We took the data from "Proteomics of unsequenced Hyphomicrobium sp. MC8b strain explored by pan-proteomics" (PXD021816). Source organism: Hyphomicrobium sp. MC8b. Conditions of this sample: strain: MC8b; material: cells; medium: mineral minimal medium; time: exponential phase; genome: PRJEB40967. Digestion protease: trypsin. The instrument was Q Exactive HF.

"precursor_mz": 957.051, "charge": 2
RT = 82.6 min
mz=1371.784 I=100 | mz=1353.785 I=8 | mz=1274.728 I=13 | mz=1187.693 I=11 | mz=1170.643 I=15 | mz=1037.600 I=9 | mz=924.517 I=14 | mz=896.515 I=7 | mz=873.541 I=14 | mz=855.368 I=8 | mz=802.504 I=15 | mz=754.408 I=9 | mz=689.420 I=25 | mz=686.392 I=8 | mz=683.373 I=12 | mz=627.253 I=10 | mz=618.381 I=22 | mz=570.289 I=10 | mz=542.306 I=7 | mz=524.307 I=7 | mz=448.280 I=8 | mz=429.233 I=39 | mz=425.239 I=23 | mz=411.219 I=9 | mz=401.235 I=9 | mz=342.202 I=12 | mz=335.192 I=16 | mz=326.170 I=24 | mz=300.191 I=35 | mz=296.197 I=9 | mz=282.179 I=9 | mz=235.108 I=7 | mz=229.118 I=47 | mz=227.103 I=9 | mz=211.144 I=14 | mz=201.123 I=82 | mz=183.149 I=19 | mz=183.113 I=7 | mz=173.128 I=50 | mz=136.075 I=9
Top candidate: TVVELPSGGSLALAGLISTK - very high, 99%
PTMs: none; Molecular formula: C85H149N21O28; Monoisotopic mass: 1912.0881 Da; Intensity explained: 75%; Cleavages seen: 12 of 19; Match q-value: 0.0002; Order not fixed by the main ion series: T1-V2, G8-L11, G15-L16, S18-K20
Assignments:
ion	m/z
y15	1371.784
b2	201.123
a2	173.128
internal-VE	229.118
b4	429.233
b3	300.191
y7	689.420
y6	618.381
internal-LP-CO	183.149
y3	335.192
y8	802.504
internal-LP	211.144
y9	873.541
y14	1274.728
internal-VEL	342.202
y13	1187.693
b4-H2O	411.219
b3-H2O	282.179
y15^2+	686.392
y15-H2O	1353.785
y4	448.280
b2-H2O	183.113
b5-H2O	524.307